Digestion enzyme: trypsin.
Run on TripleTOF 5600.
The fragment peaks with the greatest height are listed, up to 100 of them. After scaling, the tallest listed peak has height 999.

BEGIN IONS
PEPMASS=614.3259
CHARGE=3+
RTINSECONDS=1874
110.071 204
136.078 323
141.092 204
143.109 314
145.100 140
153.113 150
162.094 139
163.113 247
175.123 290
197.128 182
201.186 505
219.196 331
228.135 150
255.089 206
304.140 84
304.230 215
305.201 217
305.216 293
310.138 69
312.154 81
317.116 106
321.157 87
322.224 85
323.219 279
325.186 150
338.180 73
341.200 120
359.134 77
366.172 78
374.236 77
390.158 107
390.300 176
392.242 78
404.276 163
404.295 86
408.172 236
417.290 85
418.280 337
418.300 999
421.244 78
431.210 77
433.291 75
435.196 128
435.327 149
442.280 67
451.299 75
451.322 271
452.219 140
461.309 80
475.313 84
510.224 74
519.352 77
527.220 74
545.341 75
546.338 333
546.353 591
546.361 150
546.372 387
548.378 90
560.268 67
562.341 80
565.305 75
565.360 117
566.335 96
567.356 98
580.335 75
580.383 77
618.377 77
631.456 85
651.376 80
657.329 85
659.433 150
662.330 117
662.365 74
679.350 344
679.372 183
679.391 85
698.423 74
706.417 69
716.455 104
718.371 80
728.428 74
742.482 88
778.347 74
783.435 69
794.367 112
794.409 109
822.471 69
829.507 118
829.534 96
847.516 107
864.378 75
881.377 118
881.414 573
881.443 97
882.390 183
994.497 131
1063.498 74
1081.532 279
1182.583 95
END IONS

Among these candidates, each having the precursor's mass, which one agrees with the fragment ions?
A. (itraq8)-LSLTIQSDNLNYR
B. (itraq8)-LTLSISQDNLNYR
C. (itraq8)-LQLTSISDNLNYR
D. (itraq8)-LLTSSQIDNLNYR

(C)
Matches (b and y ions) = 7 for A, 7 for B, 13 for C and 6 for D.

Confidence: 99%
Explained peaks: 136.078 imm Y | 321.157 y2-NH3 | 338.180 y2 | 390.300 a1 | 418.300 b1 | 435.196 y3-NH3 | 452.219 y3 | 546.353 b2 | 565.305 y4 | 631.456 a3 | 659.433 b3 | 662.330 y5-NH3 | 679.350 y5 | 742.482 b4-H2O | 794.367 y6 | 829.507 b5-H2O | 847.516 b5 | 864.378 y7-NH3 | 881.414 y7 | 994.497 y8 | 1063.498 y9-H2O | 1081.532 y9 | 1182.583 y10